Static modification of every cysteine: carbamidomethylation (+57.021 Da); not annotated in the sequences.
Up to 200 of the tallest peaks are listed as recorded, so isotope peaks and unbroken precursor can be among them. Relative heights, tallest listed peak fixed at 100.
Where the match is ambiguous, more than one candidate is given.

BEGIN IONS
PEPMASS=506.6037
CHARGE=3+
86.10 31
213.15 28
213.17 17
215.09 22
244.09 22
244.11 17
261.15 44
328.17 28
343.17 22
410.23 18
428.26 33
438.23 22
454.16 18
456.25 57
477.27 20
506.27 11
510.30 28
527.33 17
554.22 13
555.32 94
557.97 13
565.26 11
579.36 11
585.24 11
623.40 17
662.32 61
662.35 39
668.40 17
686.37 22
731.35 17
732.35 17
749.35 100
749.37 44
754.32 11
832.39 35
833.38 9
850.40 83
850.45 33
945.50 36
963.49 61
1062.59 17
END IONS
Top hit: GADVLVLTSGQTDNK
Reliability: 99%
Mods: none; Chemical formula: C63H108N18O25; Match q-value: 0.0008; Protein: Uncharacterized protein YahO (yahO, P75694); Protein's organism: Escherichia coli; Neutral mass: 1516.789 Da
Fragment ions:
| m/z | ion |
|---|---|
| 261.15 | y2 |
| 662.32 | y6 |
| 749.35 | y7 |
| 850.40 | y8 |
| 963.49 | y9 |
| 343.17 | b4 |
| 456.25 | b5 |
| 555.32 | b6 |
| 668.40 | b7 |
| 731.35 | y7-H2O |
| 832.39 | y8-H2O |
| 833.38 | y8-NH3 |
| 686.37 | y13-H2O^2+ |
| 438.23 | b5-H2O |
| 428.26 | a5 |
| 86.10 | imm(L/I) |

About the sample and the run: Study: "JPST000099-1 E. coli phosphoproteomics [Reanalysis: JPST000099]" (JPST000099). Source organism: Escherichia coli. Sample conditions: extract: phosphopeptide enrichment. Cleavage enzyme: trypsin. The mass spectrometer used for acquisition was TripleTOF 5600.